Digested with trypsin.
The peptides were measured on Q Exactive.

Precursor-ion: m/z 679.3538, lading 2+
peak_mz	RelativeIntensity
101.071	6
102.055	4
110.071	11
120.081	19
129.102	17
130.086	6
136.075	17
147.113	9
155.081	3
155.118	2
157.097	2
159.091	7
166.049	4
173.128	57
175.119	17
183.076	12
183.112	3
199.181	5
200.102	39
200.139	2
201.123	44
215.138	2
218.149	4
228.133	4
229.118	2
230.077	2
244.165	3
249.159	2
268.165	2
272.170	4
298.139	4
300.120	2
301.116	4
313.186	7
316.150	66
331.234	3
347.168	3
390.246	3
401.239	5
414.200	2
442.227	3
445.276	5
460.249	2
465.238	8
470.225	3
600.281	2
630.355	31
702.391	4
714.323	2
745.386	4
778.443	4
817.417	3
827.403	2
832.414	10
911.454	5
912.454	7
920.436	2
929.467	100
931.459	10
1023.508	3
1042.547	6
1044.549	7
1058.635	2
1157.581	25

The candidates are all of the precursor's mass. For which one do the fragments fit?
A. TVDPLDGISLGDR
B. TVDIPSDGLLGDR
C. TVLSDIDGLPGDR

Best fit: B
b and y ion matches: 8 for A, 12 for B and 5 for C.

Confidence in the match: 99%
Ions assigned: y(9) = 929.467; b(3) = 316.150; a(2) = 173.128; b(2) = 201.123; y(6) = 630.355; y(11) = 1157.581; y(1) = 175.119; y(8) = 832.414; y(9)^2+ = 465.238; y(10) = 1042.547; y(9)-H2O = 911.454; b(3)-H2O = 298.139; y(7) = 745.386; PSDGL internal = 470.225; y(3) = 347.168; b(2)-H2O = 183.112; y(4) = 460.249; PSD internal = 300.120; DI internal = 229.118